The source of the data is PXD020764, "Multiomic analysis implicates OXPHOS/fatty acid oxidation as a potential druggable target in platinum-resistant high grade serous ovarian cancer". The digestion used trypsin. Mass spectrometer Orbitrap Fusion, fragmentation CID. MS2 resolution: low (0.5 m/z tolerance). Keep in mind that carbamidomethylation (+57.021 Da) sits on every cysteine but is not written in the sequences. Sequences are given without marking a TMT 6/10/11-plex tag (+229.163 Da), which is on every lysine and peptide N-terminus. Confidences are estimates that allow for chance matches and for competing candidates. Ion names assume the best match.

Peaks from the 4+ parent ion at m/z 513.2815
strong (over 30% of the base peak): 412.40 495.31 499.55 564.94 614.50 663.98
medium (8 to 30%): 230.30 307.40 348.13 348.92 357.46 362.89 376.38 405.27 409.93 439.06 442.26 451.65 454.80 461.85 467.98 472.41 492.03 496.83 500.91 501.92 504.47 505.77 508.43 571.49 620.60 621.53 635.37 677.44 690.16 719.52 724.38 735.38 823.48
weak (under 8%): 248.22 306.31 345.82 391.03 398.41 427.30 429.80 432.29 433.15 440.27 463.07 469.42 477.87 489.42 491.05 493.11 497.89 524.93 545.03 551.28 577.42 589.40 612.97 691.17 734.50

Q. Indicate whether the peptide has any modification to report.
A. No, there is none to report.

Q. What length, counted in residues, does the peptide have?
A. A total of 15 residues.

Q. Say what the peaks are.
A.
y4 577.42
y7^2 +FCM 508.43
y8^2 +I 564.94
y9^2 +V 614.50
y10^2 +V 663.98
b2 +IV 442.26
b5 +GPQ 724.38
b6 +V 823.48
b6^2 412.40
b7^2 +V 461.85

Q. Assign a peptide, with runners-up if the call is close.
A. IVGPQVVIFCMHHQR
Confidence in the match: confident

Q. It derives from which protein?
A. DNA topoisomerase 2-binding protein 1 (TOPBP1, Q92547), residues 78 to 92.

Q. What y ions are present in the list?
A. y4, y7, y8, y9 and y10.

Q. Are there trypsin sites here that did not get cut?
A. No missed cleavages.